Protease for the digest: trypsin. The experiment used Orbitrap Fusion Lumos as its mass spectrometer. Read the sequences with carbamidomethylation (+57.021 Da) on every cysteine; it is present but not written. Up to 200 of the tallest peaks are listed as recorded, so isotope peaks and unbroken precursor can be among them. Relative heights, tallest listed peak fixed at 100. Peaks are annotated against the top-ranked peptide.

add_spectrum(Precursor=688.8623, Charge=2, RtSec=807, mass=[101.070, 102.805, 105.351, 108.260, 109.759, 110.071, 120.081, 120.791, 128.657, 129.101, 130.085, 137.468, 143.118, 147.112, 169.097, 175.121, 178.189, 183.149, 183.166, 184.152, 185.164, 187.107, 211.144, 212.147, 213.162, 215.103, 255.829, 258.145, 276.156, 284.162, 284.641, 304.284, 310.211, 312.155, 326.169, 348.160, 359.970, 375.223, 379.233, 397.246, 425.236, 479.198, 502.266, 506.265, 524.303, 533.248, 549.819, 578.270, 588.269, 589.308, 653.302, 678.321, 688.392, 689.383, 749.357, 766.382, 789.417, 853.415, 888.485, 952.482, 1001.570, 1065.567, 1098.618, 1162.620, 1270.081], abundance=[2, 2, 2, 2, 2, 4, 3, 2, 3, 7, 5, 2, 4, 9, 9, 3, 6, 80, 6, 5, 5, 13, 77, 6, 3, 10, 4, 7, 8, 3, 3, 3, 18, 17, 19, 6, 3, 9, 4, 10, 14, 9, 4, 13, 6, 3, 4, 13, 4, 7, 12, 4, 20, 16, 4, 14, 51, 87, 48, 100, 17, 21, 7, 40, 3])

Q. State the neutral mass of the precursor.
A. 1375.710 Da; that is (m/z − 1.00728) times 2.

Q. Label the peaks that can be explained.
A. 147.11 [y1 +K], 276.16 [y2 +E], 375.22 [y3 +V], 506.27 [y4 +M], 653.30 [y5 +M[Oxidation]], 766.38 [y6 +L], 853.42 [y7 +S], 952.48 [y8 +V], 1065.57 [y9 +L], 1162.62 [y10 +P], 215.10 [b2 +VD], 312.16 [b3 +P], 425.24 [b4 +L], 524.30 [b5 +V], 129.10 [y1-18], 130.09 [y1-17], 258.15 [y2-18], 749.36 [y6-17], 789.42 [y7-64], 888.49 [y8-64], 1001.57 [y9-64], 1098.62 [y10-64], 187.11 [a2], 284.16 [a3], 397.25 [a4], 183.15 [internal PL-28], 211.14 [internal PL], 310.21 [internal PLV], 326.17 [internal DPL], 348.16 [internal SLM[Oxidation]], 479.20 [internal SLM[Oxidation]M], 184.15 [internal PL-28 isotope], 212.15 [internal PL isotope]

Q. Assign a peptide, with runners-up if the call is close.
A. VDPLVSLM[Oxidation]MVEK (confidence 98%)

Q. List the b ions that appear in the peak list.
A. b2, b3, b4 and b5.

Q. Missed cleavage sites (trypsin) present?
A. No site was missed.